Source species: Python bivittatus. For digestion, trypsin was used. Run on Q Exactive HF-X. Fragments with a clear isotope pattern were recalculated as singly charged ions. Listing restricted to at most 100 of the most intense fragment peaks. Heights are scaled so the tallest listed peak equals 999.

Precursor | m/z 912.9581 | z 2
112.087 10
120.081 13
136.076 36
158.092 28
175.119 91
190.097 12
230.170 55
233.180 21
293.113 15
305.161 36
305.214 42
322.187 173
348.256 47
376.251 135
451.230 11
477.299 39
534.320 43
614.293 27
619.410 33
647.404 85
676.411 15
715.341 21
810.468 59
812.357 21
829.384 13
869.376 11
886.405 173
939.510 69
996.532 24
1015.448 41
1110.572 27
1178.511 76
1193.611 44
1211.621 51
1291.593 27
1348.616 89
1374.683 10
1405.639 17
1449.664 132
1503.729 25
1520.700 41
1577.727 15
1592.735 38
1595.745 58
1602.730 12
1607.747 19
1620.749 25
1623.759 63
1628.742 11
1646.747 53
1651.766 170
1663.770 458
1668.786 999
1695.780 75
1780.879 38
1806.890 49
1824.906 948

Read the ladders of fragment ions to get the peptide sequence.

Charge 2+ and m/z 912.9581 put the neutral mass of the precursor at 1823.902 Da.

Beginning at water plus a proton (19.018), read the y ions from the C-terminus:
y1 175.119: +156.101 = R
y2 322.187: +147.068 = F
y3 451.230: +129.043 = E
y4 614.293: +163.063 = Y
y5 715.341: +101.048 = T
y6 829.384: +114.043 = N
y7 886.405: +57.021 = G
y8 1015.448: +129.043 = E
y9 1178.511: +163.063 = Y
y10 1291.593: +113.082 = L/I
y11 1348.616: +57.023 = G
y12 1449.664: +101.048 = T
The whole peptide (MH+) lies 375.24 above the last y ion, matching A with the terminal +304.21

We read the b series from the N-terminus, starting from a proton (1.007):
b1 376.251: +375.244 = A with the terminal +304.21
b2 477.299: +101.048 = T
b3 534.320: +57.021 = G
b4 647.404: +113.084 = L/I
b5 810.468: +163.064 = Y
b6 939.510: +129.042 = E
b7 996.532: +57.022 = G
b8 1110.572: +114.040 = N
b9 1211.621: +101.049 = T
b10 1374.683: +163.062 = Y
b11 1503.729: +129.046 = E
Step from the final b ion to the whole peptide (MH+ - H2O): 303.17 = tentatively F + R, order unknown

The peptide comes out as [TMTpro]-ATGLYEGNTYEFR, calculated mass 1823.901 Da. The masses do not tell L from I, so that choice is not read from the ladders.

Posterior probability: 99%
What each peak is: Imm-R-17 112.087, Imm-F 120.081, Imm-Y 136.076, y1-17 158.092, y1 175.119, y2-17 305.161, tag ion 305.214, y2 322.187, a1 348.256, b1 376.251, y3 451.230, b2 477.299, b3 534.320, y4 614.293, a4 619.410, b4 647.404, y5 715.341, b5 810.468, y6-17 812.357, y6 829.384, y7-17 869.376, y7 886.405, b6 939.510, b7 996.532, y8 1015.448, b8 1110.572, y9 1178.511, b9-18 1193.611, b9 1211.621, y10 1291.593, y11 1348.616, b10 1374.683, y12 1449.664, b11 1503.729, precursor 1824.906